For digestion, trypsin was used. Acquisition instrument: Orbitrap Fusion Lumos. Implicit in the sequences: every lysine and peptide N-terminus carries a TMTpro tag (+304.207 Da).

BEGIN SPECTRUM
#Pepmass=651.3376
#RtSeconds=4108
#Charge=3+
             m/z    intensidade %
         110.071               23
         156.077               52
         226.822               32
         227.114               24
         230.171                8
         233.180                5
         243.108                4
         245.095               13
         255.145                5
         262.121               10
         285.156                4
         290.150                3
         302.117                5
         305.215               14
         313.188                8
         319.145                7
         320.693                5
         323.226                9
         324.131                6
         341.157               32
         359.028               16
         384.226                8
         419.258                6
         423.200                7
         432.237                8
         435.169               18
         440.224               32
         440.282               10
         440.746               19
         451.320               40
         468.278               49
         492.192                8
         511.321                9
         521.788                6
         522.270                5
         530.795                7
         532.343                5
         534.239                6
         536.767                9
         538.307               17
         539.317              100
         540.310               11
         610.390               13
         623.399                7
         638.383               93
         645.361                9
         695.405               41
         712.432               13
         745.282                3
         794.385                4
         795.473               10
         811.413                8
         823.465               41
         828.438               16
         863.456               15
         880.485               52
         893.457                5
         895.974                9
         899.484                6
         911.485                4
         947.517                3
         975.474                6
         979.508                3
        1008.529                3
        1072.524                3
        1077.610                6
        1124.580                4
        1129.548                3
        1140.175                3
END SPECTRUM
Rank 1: YAVGQGPM[Oxidation]W[Trp->Kynurenin]VVVNAH - probable
Modifications: oxidation on M8 and oxidation to kynurenine on W9
Chemical formula: C82[13C]7H135N21[15N]2O24S
Calculated mass: 1950.9947 Da
Precursor mass error: -1.9 ppm
Matched intensity: 72%
Cleavages seen: 12 of 14
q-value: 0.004
Residues the ladder does not order: W9-V11
Peak identities:
mz,ion
110.07,Imm-H
156.08,y1
227.11,y2
243.11,internal GQG
245.10,internal PM[Oxidation]
285.16,internal VGQ
290.15,internal W[Trp->Kynurenin]V
302.12,internal GPM[Oxidation]
305.22,cleaved tag
313.19,internal VVN
324.13,y3-NH3
341.16,y3
384.23,internal VVNA
423.20,y4-NH3
435.17,internal PM[Oxidation]W[Trp->Kynurenin]
440.22,y4
440.28,a1
468.28,b1
492.19,internal GPM[Oxidation]W[Trp->Kynurenin]
511.32,a2
522.27,y5-NH3
534.24,internal PM[Oxidation]W[Trp->Kynurenin]V
536.77,y9^2
539.32,b2
610.39,a3
638.38,b3
695.41,b4
795.47,a5
811.41,y7-NH3
823.47,b5
828.44,y7
863.46,b6-NH3
880.49,b6
975.47,y8
1008.53,y9-CH4SO
1072.52,y9
1124.58,b8
1129.55,y10